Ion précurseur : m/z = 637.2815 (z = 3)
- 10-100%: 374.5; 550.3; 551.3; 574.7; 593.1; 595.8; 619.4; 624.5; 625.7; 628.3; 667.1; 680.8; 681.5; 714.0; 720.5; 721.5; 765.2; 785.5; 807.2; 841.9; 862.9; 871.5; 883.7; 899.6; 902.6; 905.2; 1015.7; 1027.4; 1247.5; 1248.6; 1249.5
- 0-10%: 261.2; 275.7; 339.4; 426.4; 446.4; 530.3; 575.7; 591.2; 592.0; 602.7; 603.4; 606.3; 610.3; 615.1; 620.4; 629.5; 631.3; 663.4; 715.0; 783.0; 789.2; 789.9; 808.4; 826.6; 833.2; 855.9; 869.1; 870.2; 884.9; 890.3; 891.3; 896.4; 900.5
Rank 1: YDQLGGMMMYGIPDYR
Estimated confidence: 0.90
PTMs: none
Molecular formula: C84H124N20O25S3
Calculated monoisotopic mass: 1908.8209 Da
Explained intensity: 34%
Bonds covered: 6 of 15
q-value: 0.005
Measured neutral mass: 1908.823 Da
Labelled peaks:
275.7  y(4)++
550.3  y(4)
551.3  y(4) isotope
595.8  b(10)++
606.3  a(6)
624.5  b(11)++
663.4  y(5)
680.8  b(12)++
720.5  y(6) or b(13)-H2O++
765.2  b(7)
883.7  y(7)
896.4  b(8)
1027.4  b(9)
1247.5  b(11)

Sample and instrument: Organisms in this study: Bathymodiolus thermophilus and Bathymodiolus azoricus. Experimental condition: material: gill tissue. Cleaved with trypsin. MS2 resolution: low (0.5 m/z tolerance).